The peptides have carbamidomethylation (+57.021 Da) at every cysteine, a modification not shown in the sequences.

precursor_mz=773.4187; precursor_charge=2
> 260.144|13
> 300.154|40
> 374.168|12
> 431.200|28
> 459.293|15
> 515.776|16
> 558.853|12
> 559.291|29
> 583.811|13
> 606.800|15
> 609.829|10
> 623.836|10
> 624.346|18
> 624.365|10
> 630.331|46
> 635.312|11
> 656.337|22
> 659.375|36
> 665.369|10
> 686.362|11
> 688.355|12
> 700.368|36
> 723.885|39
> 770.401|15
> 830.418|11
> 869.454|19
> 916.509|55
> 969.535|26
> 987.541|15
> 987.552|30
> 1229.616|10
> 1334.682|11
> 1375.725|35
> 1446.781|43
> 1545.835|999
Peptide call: VAEMKAKEAELQAK (prob. 99%)
Formula: C66H116N18O22S
Share of listed intensity explained: 89%
Backbone bonds with an ion: 9 of 13
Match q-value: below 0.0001
Observed mass: 1544.823 Da
Marked peaks: 459.293 y4; 659.375 y6 +AE; 916.509 y8 +KE; 987.552 y9 +A; 623.836 y11++ +MK; 1375.725 y12 +E; 688.355 y12++; 1446.781 y13 +A; 723.885 y13++; 300.154 b3 +VAE; 431.200 b4 +M; 559.291 b5 +K; 630.331 b6 +A; 700.368 b13++; 770.401 y7-H2O; 969.535 y9-H2O; 869.454 b8-H2O; 656.337 b12-NH3++; 1545.835 p

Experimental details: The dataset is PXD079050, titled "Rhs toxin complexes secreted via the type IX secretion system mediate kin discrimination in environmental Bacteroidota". organism=Chryseobacterium nematophagum. Experimental condition: material: culture supernatant (secreted proteins); genotype: wild type; time: overnight culture; extract: TCA precipitation. Proteolysis: trypsin. The instrument was timsTOF HT.